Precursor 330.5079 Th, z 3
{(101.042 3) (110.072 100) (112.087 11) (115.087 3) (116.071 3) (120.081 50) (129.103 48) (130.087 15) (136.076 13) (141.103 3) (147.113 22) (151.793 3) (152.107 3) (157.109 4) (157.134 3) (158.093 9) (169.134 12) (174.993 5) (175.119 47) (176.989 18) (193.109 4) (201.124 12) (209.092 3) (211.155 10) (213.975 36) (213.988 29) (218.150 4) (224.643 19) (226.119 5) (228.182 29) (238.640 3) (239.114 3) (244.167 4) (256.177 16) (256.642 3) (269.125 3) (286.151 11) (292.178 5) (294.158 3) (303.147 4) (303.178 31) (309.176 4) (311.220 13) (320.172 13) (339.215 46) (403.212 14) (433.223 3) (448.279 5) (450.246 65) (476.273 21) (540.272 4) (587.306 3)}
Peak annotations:
m/z 175.119: y1
m/z 303.178: y2
m/z 450.246: y3
m/z 587.306: y4
m/z 294.158: y4++
m/z 256.177: b2
m/z 403.212: b3
m/z 540.272: b4
m/z 157.109: y1-H2O
m/z 158.093: y1-NH3
m/z 286.151: y2-NH3
m/z 433.223: y3-NH3
m/z 339.215: b3-CH4SO
m/z 476.273: b4-CH4SO
m/z 228.182: a2
m/z 309.176: p-CH4SO+++
m/z 110.072: imm H
m/z 112.087: imm R-NH3
m/z 120.081: imm F
Peptide candidates:
* RVM[Oxidation]HFQR | 99%
Mods: oxidation on M3
Formula: C42H68N16O10S
Calculated mass: 988.5025 Da
Bonds covered: 5 of 6
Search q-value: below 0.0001
Source protein: Large ribosomal subunit protein uL10m (MRPL10, Q7Z7H8)
Position in protein: 38-44
Protein's organism: Homo sapiens

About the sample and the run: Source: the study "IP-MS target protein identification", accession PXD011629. Conditions of this sample: material: SDS-PAGE gel band of immunoprecipitate; treatment: immunoprecipitation with monoclonal antibody; extract: antibody pull-down, in-gel digest. Peptides were generated by digestion with trypsin. The technique used to fragment the peptides was HCD.